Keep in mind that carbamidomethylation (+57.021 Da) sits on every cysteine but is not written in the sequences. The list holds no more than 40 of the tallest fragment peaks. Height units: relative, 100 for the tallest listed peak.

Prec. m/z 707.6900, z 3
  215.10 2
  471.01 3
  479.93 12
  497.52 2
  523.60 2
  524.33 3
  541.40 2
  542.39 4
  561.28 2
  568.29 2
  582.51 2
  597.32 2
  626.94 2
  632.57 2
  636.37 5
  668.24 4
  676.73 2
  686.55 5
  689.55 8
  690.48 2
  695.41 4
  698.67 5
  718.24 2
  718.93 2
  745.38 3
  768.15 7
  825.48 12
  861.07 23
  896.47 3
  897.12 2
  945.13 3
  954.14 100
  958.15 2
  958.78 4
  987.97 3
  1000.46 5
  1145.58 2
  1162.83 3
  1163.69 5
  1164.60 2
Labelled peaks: [(479.93, "y8^2+"), (561.28, "y9^2+ +Y"), (689.55, "y11^2+ +EK"), (768.15, "y13^2+ +VG"), (825.48, "y14^2+ +D"), (861.07, "y15^2+ +A"), (896.47, "y16^2+ +A"), (954.14, "y17^2+ +N(deam)"), (215.10, "b2 +TL"), (1000.46, "b10"), (1163.69, "b11 +Y"), (745.38, "b14^2+ +PQT"), (987.97, "b18^2+"), (945.13, "y17-18^2+"), (1164.60, "b11 isotope")]
Possible identities:
1. TLN(deam)AADVGEKYPQTPM(ox)QIK, probability 0.85
Formula: C92H149N23O32S
Theoretical neutral mass: 2120.0460 Da
Backbone bonds with an ion: 10 of 18

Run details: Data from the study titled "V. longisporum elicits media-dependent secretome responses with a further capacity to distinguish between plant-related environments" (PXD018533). The origin of the sample is Verticillium longisporum. Recorded for this sample: strain: Vl43; material: culture supernatant (exoproteome); medium: simulated xylem medium; time: 4 days in test medium after 4 days pre-culture. Protein cleavage by trypsin. Fragmentation was carried out by CID, with LTQ Orbitrap Velos as the instrument. Fragments were measured at unit resolution, so match them within 0.5 m/z.